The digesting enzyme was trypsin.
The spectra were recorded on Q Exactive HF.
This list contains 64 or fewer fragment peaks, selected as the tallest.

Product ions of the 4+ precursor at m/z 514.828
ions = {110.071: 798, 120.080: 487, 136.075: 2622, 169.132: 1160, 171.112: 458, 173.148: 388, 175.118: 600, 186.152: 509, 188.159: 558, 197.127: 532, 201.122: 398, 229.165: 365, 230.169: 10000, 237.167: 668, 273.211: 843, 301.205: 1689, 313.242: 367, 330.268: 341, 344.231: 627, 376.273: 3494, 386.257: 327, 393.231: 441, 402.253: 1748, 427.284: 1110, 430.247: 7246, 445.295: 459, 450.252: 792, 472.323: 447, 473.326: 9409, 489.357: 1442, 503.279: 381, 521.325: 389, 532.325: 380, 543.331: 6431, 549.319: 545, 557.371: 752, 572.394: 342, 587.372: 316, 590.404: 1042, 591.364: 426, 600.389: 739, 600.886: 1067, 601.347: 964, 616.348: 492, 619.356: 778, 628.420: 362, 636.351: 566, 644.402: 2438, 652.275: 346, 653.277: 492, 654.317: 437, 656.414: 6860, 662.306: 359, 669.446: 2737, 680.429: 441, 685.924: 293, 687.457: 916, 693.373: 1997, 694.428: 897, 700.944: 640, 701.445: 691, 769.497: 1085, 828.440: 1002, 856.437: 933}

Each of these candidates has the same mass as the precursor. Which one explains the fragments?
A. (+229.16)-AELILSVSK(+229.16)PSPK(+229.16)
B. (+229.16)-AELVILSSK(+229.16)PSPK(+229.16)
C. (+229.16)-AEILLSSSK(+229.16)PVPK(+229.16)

(+229.16)-AEILLSSSK(+229.16)PVPK(+229.16), labeled C. Matched ions (b and y): 11 for A, 6 for B and 15 for C.

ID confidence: 0.99
Assigned peaks: 230.169 (whole tag) | 473.326 (y2) | 430.247 (b2) | 656.414 (b4) | 543.331 (b3) | 376.273 (y1) | 669.446 (y4) | 644.402 (y8^2) | 402.253 (a2) | 301.205 (b1) | 169.132 (internal-PV-28) | 427.284 (internal-SK(+229.16)-18) | 769.497 (b5) | 600.886 (y7^2) | 694.428 (b9^2) | 273.211 (a1) | 619.356 (internal-SSSK(+229.16)) | 557.371 (y6^2) | 701.445 (y9^2 isotope) | 237.167 (y2^2) | 700.944 (y9^2) | 197.127 (internal-PV) | 445.295 (internal-SK(+229.16)) | 201.122 (internal-LS) | 532.325 (internal-SSK(+229.16)) | 628.420 (a4) | 572.394 (y3)
Looks chimeric with: (+229.16)-YGVSGYPTLK(+229.16), charge 3, m/z 514.97; its peaks: 450.252 (b2) | 489.357 (y2) | 549.319 (b3) | 590.404 (y3) | 636.351 (b4) | 687.457 (y4) | 693.373 (b5) | 856.437 (b6)